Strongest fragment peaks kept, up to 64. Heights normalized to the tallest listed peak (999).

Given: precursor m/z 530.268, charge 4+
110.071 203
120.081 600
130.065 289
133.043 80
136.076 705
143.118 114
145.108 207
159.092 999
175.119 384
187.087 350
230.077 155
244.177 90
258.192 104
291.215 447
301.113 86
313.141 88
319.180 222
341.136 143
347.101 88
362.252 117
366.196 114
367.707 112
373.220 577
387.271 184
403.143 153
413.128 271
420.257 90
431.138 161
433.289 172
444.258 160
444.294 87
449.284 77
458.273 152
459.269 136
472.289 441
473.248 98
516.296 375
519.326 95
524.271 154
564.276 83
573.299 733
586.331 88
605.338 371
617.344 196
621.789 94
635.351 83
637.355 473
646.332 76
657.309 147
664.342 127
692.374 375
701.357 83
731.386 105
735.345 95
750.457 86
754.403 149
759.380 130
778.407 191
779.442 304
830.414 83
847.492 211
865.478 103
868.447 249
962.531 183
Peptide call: (itraq4)-LDVYGLADC(cam)VNHTPMLR [99%]
Calculated monoisotopic mass: 2117.0520 Da
Matched intensity: 33%
Backbone bonds with an ion: 13 of 16
Measured neutral mass: 2117.043 Da
Order not shown by the fragments: C9-V10, P14-L16
Fragment annotation: 136.076 (immonium Y), 373.220 (b2), 472.289 (b3), 175.119 (y1), 692.374 (b5), 516.296 (y4), 868.447 (y7), 145.108 (intact tag), 110.071 (immonium H), 617.344 (y5), 754.403 (y6), 657.309 (y11++), 258.192 (b1), 621.789 (y10++), 347.101 (internal ADC(cam)), 444.294 (a3), 635.351 (b4), 564.276 (y9++), 133.043 (immonium C(cam))

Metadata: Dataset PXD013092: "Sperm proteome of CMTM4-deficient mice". Sample organism: Mus musculus. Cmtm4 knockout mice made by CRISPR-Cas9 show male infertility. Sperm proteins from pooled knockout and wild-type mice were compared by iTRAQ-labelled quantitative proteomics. Recorded for this sample: material: sperm; itraq mix: Cmtm4 knockout and wild type. Digestion: trypsin. Tandem mass spectra were obtained on Q Exactive.